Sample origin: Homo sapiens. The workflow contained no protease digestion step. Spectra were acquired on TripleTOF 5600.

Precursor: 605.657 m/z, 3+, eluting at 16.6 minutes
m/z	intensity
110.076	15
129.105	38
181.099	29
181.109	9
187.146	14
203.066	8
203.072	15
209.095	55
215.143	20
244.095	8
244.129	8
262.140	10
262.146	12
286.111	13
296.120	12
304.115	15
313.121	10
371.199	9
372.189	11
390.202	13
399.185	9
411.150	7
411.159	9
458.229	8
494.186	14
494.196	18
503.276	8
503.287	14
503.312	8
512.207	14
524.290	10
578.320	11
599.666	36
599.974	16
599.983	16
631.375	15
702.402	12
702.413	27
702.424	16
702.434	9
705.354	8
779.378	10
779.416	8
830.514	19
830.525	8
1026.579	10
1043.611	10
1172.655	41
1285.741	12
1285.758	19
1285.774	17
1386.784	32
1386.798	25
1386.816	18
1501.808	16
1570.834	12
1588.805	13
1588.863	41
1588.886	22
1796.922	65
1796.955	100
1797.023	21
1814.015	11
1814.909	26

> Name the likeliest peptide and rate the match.
EPSDTIENVKAKIQDK
Conf.: very strong, 99%

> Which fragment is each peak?
| m/z | ion |
|---|---|
| 129.105 | y1-H2O |
| 209.095 | b2-H2O |
| 244.129 | y2-H2O |
| 262.140 | y2 |
| 296.120 | b3-H2O |
| 304.115 | int. SDT |
| 372.189 | y3-H2O |
| 390.202 | y3 |
| 411.150 | b4-H2O |
| 458.229 | int. TIEN |
| 503.287 | y4 |
| 512.207 | b5-H2O |
| 578.320 | y10-NH3^2 |
| 599.666 | precursor-H2O^3 |
| 599.983 | precursor-NH3^3 |
| 631.375 | y5 |
| 702.413 | y6 |
| 830.514 | y7 |
| 1026.579 | y9-NH3 |
| 1043.611 | y9 |
| 1172.655 | y10 |
| 1285.741 | y11 |
| 1386.798 | y12 |
| 1501.808 | y13 |
| 1570.834 | y14-H2O |
| 1588.863 | y14 |

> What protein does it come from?
Ubiquitin-ribosomal protein eL40 fusion protein (UBA52, P62987), residues 18 to 33 (shared; other genes: 3).

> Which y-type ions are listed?
y2, y3, y4, y5, y6, y7, y9, y10, y11, y12, y13 and y14.

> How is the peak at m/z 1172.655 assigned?
Assignment for m/z 1172.655: y10, i.e. the last 10 residues (ENVKAKIQDK), charge 1+.